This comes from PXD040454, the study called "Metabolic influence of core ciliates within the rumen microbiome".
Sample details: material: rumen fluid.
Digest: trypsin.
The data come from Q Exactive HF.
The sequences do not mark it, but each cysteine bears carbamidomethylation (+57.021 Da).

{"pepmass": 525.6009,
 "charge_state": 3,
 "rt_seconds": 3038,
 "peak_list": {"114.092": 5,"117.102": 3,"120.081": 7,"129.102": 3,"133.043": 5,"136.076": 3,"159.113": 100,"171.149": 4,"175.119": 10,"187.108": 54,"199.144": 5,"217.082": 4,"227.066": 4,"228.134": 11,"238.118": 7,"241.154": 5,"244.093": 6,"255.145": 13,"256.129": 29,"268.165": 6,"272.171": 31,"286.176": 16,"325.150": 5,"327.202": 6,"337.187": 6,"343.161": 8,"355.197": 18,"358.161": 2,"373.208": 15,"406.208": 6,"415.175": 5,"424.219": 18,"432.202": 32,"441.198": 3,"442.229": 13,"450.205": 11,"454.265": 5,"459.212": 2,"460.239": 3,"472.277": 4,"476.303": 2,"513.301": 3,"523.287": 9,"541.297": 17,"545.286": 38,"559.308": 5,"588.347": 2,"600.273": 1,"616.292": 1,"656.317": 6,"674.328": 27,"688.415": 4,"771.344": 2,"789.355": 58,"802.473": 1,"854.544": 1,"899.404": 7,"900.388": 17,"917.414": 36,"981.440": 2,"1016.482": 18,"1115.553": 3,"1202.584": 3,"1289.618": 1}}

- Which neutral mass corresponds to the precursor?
  1573.781 Da. Working: subtract the proton mass 1.00728 from the m/z, then multiply by 3.

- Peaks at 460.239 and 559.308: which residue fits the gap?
  gap=99.069; residue=valine (V); residue mass=99.068

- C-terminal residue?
  Residue: arginine (R).

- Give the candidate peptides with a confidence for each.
  #1 SVVSSVVQDELCPR - 99%

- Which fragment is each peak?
  y1+ (175.119) | y2+ (272.171) | y3+ (432.202) | y4+ (545.286) | y5+ (674.328) | y6+ (789.355) | y7+ (917.414) | y7++ (459.212) | y8+ (1016.482) | y9+ (1115.553) | y10+ (1202.584) | y11+ (1289.618) | b2+ (187.108) | b3+ (286.176) | b4+ (373.208) | b5+ (460.239) | b6+ (559.308) | y2-NH3+ (255.145) | y3-NH3+ (415.175) | y5-H2O+ (656.317) | y6-H2O+ (771.344) | y7-H2O+ (899.404) | y7-NH3+ (900.388) | y7-H2O++ (450.205) | b3-H2O+ (268.165) | b4-H2O+ (355.197) | b5-H2O+ (442.229) | b6-H2O+ (541.297) | a2+ (159.113) | internal VV-CO (171.149) | internal VV (199.144) | internal VQ (228.134) | internal QD (244.093) | internal VVQ (327.202) | internal VQD (343.161) | internal DEL (358.161) | imm(C(cam)) (133.043)